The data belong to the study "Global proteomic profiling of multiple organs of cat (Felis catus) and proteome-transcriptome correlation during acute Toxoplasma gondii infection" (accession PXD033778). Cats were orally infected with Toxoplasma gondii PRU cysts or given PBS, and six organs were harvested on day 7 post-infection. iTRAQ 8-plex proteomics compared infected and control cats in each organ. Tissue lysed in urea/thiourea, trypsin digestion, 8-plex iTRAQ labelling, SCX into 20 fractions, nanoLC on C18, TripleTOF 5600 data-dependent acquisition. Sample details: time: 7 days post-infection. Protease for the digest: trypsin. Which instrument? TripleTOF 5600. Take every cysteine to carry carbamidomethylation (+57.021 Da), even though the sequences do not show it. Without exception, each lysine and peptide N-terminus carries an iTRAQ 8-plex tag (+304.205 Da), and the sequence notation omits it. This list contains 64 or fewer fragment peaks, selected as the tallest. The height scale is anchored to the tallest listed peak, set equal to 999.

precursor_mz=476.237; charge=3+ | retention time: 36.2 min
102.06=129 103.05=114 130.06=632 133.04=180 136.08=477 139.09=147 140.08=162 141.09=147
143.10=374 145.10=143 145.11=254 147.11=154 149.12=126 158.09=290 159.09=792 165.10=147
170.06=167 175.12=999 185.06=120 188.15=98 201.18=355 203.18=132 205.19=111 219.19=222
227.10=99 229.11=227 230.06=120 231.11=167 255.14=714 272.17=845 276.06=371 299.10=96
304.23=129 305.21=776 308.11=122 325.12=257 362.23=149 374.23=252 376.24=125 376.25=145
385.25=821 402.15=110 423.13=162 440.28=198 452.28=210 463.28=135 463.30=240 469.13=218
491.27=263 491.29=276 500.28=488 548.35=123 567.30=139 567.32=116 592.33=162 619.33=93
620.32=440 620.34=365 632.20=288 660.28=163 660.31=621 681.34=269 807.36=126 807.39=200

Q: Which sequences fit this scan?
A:
1) WEFCDIPR, probability 99%

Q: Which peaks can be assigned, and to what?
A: 175.12 -> y1 | 272.17 -> y2 | 385.25 -> y3 | 500.28 -> y4 | 660.31 -> y5 | 807.39 -> y6 | 491.29 -> b1 | 620.34 -> b2 | 158.09 -> y1-NH3 | 255.14 -> y2-NH3 | 463.30 -> a1 | 423.13 -> FCD internal | 102.06 -> E immonium | 133.04 -> C(cam) immonium | 159.09 -> W immonium | 305.21 -> intact tag

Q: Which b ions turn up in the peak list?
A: b1 and b2.

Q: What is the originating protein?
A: Plasminogen (PLG, A0ABI7ZLQ3), residues 254 to 261.

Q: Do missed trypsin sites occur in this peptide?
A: Zero missed sites.